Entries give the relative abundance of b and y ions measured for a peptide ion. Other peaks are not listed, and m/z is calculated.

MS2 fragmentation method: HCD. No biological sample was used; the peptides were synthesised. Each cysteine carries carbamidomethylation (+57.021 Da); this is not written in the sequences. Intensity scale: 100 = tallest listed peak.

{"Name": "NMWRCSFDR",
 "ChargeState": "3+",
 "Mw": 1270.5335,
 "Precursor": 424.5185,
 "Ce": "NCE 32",
 "ions": [[175.119,58,"y1"],[219.111,1,"y3^2"],[246.091,2,"b2"],[290.146,19,"y2"],[418.171,1,"b6^2"],[420.693,50,"y6^2"],[432.170,1,"b3"],[437.214,20,"y3"],[513.732,100,"y7^2"],[524.246,14,"y4"],[579.253,21,"y8^2"],[684.277,18,"y5"],[835.334,1,"b6"],[840.378,1,"y6"]]}

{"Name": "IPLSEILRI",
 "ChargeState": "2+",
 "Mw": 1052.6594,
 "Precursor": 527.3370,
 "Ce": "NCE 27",
 "ions": [[132.102,1,"y1"],[211.144,19,"b2"],[288.203,2,"y2"],[324.228,3,"b3"],[401.287,2,"y3"],[411.260,1,"b4"],[422.269,1,"y7^2"],[461.790,10,"b8^2"],[470.795,100,"y8^2"],[514.371,4,"y4"],[540.303,2,"b5"],[643.414,6,"y5"],[653.387,1,"b6"],[730.446,39,"y6"],[843.530,28,"y7"],[940.583,21,"y8"]]}

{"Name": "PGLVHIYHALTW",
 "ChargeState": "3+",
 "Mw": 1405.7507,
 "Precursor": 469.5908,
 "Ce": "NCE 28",
 "ions": [[155.081,10,"b2"],[205.097,89,"y1"],[252.650,13,"b5^2"],[268.166,19,"b3"],[306.145,69,"y2"],[309.192,3,"b6^2"],[367.234,8,"b4"],[390.724,1,"b7^2"],[419.229,1,"y3"],[452.240,1,"y7^2"],[459.253,78,"b8^2"],[490.266,1,"y4"],[494.772,100,"b9^2"],[504.293,9,"b5"],[520.769,1,"y8^2"],[551.314,20,"b10^2"],[601.838,9,"b11^2"],[617.377,3,"b6"],[626.846,1,"y10^2"],[627.325,1,"y5"],[655.356,2,"y11^2"],[780.440,4,"b7"],[790.388,1,"y6"],[903.472,1,"y7"],[917.499,3,"b8"],[988.536,3,"b9"],[1040.531,1,"y8"],[1101.620,1,"b10"]]}

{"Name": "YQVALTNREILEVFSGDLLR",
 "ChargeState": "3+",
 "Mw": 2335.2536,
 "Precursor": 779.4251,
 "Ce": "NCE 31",
 "ions": [[175.119,42,"y1"],[288.203,9,"y2"],[292.129,41,"b2"],[391.198,20,"b3"],[401.287,26,"y3"],[573.336,39,"y5"],[575.319,13,"b5"],[594.822,9,"b10^2"],[651.364,9,"b11^2"],[660.367,70,"y6"],[715.886,11,"b12^2"],[807.436,82,"y7"],[881.478,100,"y15^2"],[882.470,29,"b15^2"],[906.504,40,"y8"],[968.494,10,"b17^2"],[973.539,28,"y17^2"],[1035.547,27,"y9"],[1188.637,11,"b10"]]}

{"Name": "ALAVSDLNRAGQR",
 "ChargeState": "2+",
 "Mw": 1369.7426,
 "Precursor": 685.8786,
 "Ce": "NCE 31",
 "ions": [[175.119,29,"y1"],[185.128,31,"b2"],[256.166,53,"b3"],[303.178,1,"y2"],[351.194,2,"y6^2"],[355.234,7,"b4"],[360.199,6,"y3"],[407.736,100,"y7^2"],[431.236,13,"y4"],[442.266,2,"b5"],[465.249,6,"y8^2"],[508.765,4,"y9^2"],[557.293,5,"b6"],[558.299,8,"y10^2"],[587.337,1,"y5"],[593.818,14,"y11^2"],[650.360,7,"y12^2"],[670.377,1,"b7"],[701.380,1,"y6"],[814.464,4,"y7"],[929.491,1,"y8"],[940.521,7,"b9"],[1011.558,3,"b10"],[1016.523,6,"y9"],[1068.580,3,"b11"],[1115.592,1,"y10"],[1186.629,2,"y11"],[1196.638,17,"b12"]]}

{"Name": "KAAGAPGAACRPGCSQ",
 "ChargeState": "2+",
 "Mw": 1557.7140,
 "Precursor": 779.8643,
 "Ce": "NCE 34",
 "ions": [[147.076,1,"y1"],[200.139,5,"b2"],[234.108,1,"y2"],[271.176,8,"b3"],[328.198,6,"b4"],[394.139,1,"y3"],[399.235,38,"b5"],[496.288,2,"b6"],[548.213,9,"y5"],[553.309,1,"b7"],[580.750,20,"y11^2"],[616.269,1,"y12^2"],[624.346,2,"b8"],[663.314,1,"b14^2"],[680.298,2,"y14^2"],[695.383,1,"b9"],[704.314,3,"y6"],[706.830,2,"b15^2"],[715.817,3,"y15^2"],[855.414,1,"b10"],[864.345,5,"y7"],[935.382,8,"y8"],[1006.419,4,"y9"],[1011.515,2,"b11"],[1063.441,9,"y10"],[1160.494,100,"y11"],[1231.531,5,"y12"],[1288.552,11,"y13"],[1359.589,9,"y14"],[1430.626,5,"y15"]]}

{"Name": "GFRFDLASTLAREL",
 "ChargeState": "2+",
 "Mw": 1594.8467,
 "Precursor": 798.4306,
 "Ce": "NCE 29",
 "ions": [[132.102,3,"y1"],[205.097,8,"b2"],[261.145,2,"y2"],[361.198,21,"b3"],[417.246,5,"y3"],[488.283,8,"y4"],[498.251,2,"b9^2"],[508.267,6,"b4"],[601.367,6,"y5"],[623.294,100,"b5"],[668.362,50,"b12^2"],[696.386,6,"y12^2"],[702.414,7,"y6"],[732.883,44,"b13^2"],[736.378,8,"b6"],[789.446,71,"y7"],[807.415,11,"b7"],[860.484,24,"y8"],[894.447,5,"b8"],[973.568,78,"y9"],[995.495,11,"b9"],[1088.595,12,"y10"],[1108.579,11,"b10"],[1179.616,13,"b11"],[1235.663,27,"y11"]]}

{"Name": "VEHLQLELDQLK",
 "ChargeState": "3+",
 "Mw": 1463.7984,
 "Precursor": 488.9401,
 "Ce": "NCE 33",
 "ions": [[147.113,75,"y1"],[229.118,23,"b2"],[240.134,18,"b4^2"],[260.197,38,"y2"],[366.177,54,"b3"],[388.255,19,"y3"],[479.261,35,"b4"],[503.282,54,"y4"],[607.320,78,"b5"],[616.366,100,"y5"],[720.404,26,"b6"],[745.409,40,"y6"],[858.493,24,"y7"]]}